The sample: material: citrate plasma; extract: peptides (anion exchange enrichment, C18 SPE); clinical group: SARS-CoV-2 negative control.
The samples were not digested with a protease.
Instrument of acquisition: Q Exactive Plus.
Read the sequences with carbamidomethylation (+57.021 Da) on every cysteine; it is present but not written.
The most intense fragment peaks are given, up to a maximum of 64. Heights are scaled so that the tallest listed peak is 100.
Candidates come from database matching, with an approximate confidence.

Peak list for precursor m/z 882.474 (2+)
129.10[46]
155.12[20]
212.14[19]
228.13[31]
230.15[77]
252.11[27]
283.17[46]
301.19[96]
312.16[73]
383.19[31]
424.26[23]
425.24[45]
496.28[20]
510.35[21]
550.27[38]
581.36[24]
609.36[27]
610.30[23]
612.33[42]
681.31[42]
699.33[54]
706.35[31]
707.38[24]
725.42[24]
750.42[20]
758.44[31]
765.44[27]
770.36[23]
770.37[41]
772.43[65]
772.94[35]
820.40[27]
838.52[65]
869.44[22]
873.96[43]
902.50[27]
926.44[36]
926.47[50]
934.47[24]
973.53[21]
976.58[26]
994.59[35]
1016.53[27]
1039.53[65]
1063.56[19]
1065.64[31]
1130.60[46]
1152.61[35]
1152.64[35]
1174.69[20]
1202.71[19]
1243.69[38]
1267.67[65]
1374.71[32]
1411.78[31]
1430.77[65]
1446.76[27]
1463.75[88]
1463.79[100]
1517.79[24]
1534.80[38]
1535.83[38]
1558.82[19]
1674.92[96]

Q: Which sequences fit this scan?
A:
#1 TKAPVDLLGVAHNNLMA: near certain

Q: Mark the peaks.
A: b2-H2O 212.14, b2 230.15, b3-H2O 283.17, b3 301.19, int APVD 383.19, b6 612.33, y6 699.33, b14-NH3²⁺ 707.38, b7 725.42, y7 770.36, b15²⁺ 772.43, b8 838.52, y8 869.44, parent-NH3²⁺ 873.96, y9 926.44, b10-H2O 976.58, b10 994.59, y10 1039.53, b11 1065.64, y11 1152.61, a12 1174.69, b12 1202.71, y12 1267.67, b14 1430.77, y14-NH3 1446.76, y14 1463.75, y15-NH3 1517.79, y15 1534.80, b16 1674.92

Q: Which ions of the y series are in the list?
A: y6, y7, y8, y9, y10, y11, y12, y14 and y15.

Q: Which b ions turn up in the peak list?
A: b2, b3, b6, b7, b8, b10, b11, b12, b14, b15 and b16.